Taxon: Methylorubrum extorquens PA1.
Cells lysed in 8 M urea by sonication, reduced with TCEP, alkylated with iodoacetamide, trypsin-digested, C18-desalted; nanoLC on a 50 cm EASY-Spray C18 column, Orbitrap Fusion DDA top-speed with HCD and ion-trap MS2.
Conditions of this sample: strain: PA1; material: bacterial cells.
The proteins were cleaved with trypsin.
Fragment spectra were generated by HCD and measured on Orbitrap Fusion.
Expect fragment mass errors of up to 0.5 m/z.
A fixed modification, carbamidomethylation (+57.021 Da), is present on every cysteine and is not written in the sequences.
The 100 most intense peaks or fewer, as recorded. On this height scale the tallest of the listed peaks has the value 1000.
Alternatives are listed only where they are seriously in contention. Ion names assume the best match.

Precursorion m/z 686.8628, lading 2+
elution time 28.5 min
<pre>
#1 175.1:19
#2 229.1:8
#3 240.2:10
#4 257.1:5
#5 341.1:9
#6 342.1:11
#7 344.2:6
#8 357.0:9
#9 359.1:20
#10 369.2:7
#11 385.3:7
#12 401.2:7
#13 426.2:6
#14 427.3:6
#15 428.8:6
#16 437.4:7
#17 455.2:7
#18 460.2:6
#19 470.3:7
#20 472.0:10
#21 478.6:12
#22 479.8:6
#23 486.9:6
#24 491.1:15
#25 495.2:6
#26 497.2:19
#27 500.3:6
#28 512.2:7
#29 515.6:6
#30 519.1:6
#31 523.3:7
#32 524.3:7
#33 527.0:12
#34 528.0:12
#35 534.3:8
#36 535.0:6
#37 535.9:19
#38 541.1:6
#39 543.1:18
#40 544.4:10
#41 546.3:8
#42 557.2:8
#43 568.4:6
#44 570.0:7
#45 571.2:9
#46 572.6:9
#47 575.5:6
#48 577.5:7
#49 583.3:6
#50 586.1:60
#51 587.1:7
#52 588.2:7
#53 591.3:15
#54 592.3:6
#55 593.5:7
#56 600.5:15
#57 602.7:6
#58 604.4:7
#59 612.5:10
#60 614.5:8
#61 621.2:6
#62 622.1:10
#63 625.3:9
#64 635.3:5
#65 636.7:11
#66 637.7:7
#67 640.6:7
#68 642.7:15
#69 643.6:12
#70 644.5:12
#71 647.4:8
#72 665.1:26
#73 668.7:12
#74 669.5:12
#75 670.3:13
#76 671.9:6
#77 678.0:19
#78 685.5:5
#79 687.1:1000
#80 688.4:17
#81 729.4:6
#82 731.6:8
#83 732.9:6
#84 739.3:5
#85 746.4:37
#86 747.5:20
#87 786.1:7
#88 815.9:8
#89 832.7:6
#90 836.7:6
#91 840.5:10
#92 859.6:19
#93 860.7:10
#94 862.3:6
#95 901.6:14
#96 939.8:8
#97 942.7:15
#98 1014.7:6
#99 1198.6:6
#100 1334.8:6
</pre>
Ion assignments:
y6: 604.4
y9: 901.6
y10: 1014.7
y11++: 586.1
b3: 359.1
b4: 472.0
b8: 840.5
b12: 1198.6
y2-NH3: 229.1
b3-H2O: 341.1
b3-NH3: 342.1
b4-NH3: 455.2
p-H2O++: 678.0
Ranked matches:
1) SDRLPAEAVTSAR (99%)
Error: +0.3 ppm; Cleavages seen: 6 of 12; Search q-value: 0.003; Measured neutral mass: 1371.711 Da; Order not shown by the fragments: S1-D2, P5-E7, V9-A12